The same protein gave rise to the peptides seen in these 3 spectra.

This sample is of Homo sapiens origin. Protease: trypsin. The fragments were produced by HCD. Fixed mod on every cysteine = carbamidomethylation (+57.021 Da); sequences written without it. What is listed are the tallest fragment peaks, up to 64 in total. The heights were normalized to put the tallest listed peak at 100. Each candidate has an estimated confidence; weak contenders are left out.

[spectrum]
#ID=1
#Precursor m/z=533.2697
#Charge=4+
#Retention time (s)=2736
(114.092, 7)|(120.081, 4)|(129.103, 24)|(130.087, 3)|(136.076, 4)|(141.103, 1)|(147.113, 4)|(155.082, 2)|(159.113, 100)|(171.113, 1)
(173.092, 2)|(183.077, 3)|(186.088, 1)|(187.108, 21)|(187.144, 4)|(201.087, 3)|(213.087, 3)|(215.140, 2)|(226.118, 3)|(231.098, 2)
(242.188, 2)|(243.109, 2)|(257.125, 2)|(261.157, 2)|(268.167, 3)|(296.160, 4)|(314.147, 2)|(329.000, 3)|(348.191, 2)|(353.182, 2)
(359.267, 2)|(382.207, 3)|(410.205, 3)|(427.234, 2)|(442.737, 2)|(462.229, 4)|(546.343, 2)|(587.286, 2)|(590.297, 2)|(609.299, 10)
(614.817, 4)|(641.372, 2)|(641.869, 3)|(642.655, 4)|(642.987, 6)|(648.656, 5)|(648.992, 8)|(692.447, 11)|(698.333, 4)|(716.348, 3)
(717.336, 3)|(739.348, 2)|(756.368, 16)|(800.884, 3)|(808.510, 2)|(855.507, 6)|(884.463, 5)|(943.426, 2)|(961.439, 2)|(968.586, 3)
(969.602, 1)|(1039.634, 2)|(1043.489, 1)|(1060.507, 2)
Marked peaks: y1 +K at 147.113; y2 +N at 261.157; y3 +S at 348.191; y4 +N at 462.229; y5 +F at 609.299; y6 +F at 756.368; y7 +K at 884.463; y7++ at 442.737; y10++ +MNV at 614.817; y10+++ at 410.205; y13++ +KED at 800.884; y16+++ +ETI at 648.656; b2 +SV at 187.108; y1-H2O at 129.103; y1-NH3 at 130.087; y6-NH3 at 739.348; a2 at 159.113; internal TI-CO at 187.144; internal ET-H2O at 213.087; internal TI at 215.140; internal ET at 231.098; internal IK at 242.188; imm(F) at 120.081; y16+++ iso1 at 648.992
Putative peptide: SVETIKEDMNVKFFNSNK
Certainty: 99%

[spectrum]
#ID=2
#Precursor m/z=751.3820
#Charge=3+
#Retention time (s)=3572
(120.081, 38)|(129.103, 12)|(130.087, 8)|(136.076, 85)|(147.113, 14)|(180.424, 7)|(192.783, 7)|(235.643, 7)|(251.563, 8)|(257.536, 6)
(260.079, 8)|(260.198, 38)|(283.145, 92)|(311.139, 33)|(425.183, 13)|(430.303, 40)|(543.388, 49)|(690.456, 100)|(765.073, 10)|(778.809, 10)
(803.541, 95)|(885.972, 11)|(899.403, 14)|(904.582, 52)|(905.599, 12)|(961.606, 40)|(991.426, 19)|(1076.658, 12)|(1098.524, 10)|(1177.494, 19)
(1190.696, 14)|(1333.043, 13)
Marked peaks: y1 +K at 147.113; y2 +L at 260.198; y4 +GI at 430.303; y5 +L at 543.388; y6 +F at 690.456; y7 +L at 803.541; y8 +T at 904.582; y9 +G at 961.606; b2 +YF at 311.139; b3 +N at 425.183; b9 at 991.426; b11 +AD at 1177.494; y1-H2O at 129.103; y1-NH3 at 130.087; a2 at 283.145; imm(F) at 120.081; imm(Y) at 136.076
Putative peptide: YFNAGHSDVADNGTLFLGILK
Certainty: 99%

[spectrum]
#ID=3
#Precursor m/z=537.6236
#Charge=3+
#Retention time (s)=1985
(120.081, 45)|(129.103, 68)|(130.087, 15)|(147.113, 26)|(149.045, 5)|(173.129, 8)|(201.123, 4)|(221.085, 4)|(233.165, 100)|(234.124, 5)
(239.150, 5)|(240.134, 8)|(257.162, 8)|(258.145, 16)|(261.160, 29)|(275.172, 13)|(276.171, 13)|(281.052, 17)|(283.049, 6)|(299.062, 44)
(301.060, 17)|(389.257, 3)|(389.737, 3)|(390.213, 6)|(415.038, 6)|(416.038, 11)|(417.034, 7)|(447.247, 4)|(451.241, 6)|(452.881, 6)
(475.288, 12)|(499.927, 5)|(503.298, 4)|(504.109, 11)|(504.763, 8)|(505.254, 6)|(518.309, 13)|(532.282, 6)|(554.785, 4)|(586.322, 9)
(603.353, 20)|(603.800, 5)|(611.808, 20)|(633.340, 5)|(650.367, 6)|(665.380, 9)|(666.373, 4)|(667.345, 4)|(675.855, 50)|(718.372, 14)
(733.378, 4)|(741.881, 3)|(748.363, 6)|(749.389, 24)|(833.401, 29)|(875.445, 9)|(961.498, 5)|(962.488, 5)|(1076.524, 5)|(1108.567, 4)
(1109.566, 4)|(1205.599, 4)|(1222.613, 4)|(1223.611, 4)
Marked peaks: y1 +K at 147.113; y2 +Q at 275.172; y4 +SI at 475.288; y5 +Q at 603.353; y6 +D at 718.372; y7 +D at 833.401; y8 +K at 961.498; y9 +F at 1108.567; y9++ at 554.785; y10 +N at 1222.613; y10++ at 611.808; y11++ +K at 675.855; y12++ +F at 749.389; y12+++ at 499.927; b2 +LF at 261.160; b3 +K at 389.257; b4 +N at 503.298; b5 +F at 650.367; b6++ +K at 389.737; b7++ +D at 447.247; b8++ +D at 504.763; b10 +QS at 1223.611; y1-H2O at 129.103; y1-NH3 at 130.087; y2-H2O at 257.162; y2-NH3 at 258.145; y5-NH3 at 586.322; y11-NH3++ at 667.345; b5-NH3 at 633.340; b10-H2O at 1205.599; b10-NH3++ at 603.800; a2 at 233.165; internal SI-CO at 173.129; internal SI at 201.123; internal FK at 276.171; internal FKN at 390.213; internal KNFK at 518.309; imm(F) at 120.081; y9 iso1 at 1109.566
Putative peptide: LFKNFKDDQSIQK
Certainty: 99%

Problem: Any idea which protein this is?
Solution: Interferon gamma (IFNG, P01579).

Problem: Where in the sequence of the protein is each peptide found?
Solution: YFNAGHSDVADNGTLFLGILK (37-57), LFKNFKDDQSIQK (79-91), SVETIKEDMNVKFFNSNK (92-109).

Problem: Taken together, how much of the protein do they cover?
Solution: The peptides include 52 of the 166 residues of the protein (31%).